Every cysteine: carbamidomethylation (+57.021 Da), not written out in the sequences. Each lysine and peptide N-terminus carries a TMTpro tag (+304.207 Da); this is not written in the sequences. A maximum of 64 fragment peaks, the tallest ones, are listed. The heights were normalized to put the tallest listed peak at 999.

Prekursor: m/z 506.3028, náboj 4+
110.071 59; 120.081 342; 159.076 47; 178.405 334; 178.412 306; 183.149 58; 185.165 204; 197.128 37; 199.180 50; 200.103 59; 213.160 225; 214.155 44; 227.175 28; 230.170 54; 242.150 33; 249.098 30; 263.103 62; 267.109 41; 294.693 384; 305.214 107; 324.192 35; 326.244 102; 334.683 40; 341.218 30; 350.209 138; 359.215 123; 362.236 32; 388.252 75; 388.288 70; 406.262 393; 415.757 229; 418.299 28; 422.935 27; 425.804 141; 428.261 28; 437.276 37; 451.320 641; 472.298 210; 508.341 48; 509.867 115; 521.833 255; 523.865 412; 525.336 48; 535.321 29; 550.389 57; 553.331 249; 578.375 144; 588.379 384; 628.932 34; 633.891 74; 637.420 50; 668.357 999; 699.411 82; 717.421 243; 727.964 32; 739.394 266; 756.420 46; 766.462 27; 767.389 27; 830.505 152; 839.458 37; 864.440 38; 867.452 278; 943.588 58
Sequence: TFDAQIVIIEHK - 99%
Modifications: only the fixed ones
Error: +0.7 ppm
Bonds covered: 11 of 11
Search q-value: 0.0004
Species: Homo sapiens
Precursor neutral mass: 2021.182 Da
Order taken from the database: none
What each peak is:
Imm-H 110.071
Imm-F 120.081
int. IV-CO 185.165
int. II-CO 199.180
int. AQ 200.103
int. IV 213.160
int. QI-CO 214.155
int. II 227.175
int. QI 242.150
int. EH-H2O 249.098
int. FD 263.103
int. EH 267.109
y2^2 294.693
whole tag 305.214
int. IVI 326.244
int. QIV 341.218
y3-H2O^2 350.209
y3^2 359.215
b1 406.262
y4^2 415.757
y1 451.320
y5^2 472.298
y6^2 521.833
a2 525.336
b2-H2O 535.321
b2 553.331
y7^2 578.375
y2 588.379
y8-NH3^2 633.891
b3 668.357
y3-H2O 699.411
y3 717.421
b4 739.394
y4 830.505
a5 839.458
b5 867.452
y5 943.588

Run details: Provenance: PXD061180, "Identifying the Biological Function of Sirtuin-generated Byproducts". Sample: Homo sapiens. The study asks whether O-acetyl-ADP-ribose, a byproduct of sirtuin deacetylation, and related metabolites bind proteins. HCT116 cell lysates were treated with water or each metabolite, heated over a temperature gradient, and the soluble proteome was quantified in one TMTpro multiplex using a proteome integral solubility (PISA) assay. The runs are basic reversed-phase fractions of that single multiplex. Conditions of this sample: strain: HCT116; material: cell lysate; extract: soluble fraction after 48-58 °C heat gradient; multiplexed treatments: water control, O-acetyl-ADP-ribose, ADP-ribose, nicotinamide, NAD, AMP (1 mM each). The peptides come from proteins digested with trypsin. Precursors were fragmented using HCD; instrument: Orbitrap Fusion Lumos.